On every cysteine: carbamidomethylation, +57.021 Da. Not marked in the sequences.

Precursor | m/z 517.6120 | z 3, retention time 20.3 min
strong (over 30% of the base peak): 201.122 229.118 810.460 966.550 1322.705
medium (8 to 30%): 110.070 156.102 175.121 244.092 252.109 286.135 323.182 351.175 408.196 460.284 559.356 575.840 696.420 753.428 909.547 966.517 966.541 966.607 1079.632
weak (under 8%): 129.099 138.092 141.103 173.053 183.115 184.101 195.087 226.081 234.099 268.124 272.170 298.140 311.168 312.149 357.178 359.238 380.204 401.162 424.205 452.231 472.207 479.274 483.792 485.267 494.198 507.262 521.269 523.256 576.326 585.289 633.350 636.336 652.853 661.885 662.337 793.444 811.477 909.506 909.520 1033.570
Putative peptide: DLGDALGVGGHVTALR
Conf.: 0.99
Other candidates: n/a
Modified residues: none
Elemental formula: C66H111N21O22
Error: -4.6 ppm
Intensity explained: 73%
Bonds covered: 14 of 15
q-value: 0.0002
Fragment ions: 201.122 a2, 1322.705 y14, 810.460 y8, 966.550 y10, 229.118 b2, 460.284 y4, 559.356 y5, 696.420 y6, 244.092 int(GDA), 1079.632 y11, 753.428 y7, 110.070 H immonium, 252.109 int(GGH), 575.840 y12(2+), 175.121 y1, 351.175 int(VGGH), 286.135 b3, 359.238 y3, 633.350 y13(2+), 661.885 y14(2+), 479.274 y15(3+), 472.207 b5, 195.087 int(GH), 652.853 y14-H2O(2+), 401.162 b4, 909.520 y9, 483.792 y10(2+), 357.178 int(LGDA), 793.444 y8-NH3, 173.053 int(GD), 268.124 b3-H2O, 585.289 b6

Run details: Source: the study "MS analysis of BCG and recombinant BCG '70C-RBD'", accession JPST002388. Sample details: organism: Mycobacterium bovis BCG; medium: Sauton medium; extract: SDS-PAGE gel band, in-gel trypsin digest. Peptides were generated by digestion with trypsin. Mass spectrometer: TripleTOF 5600.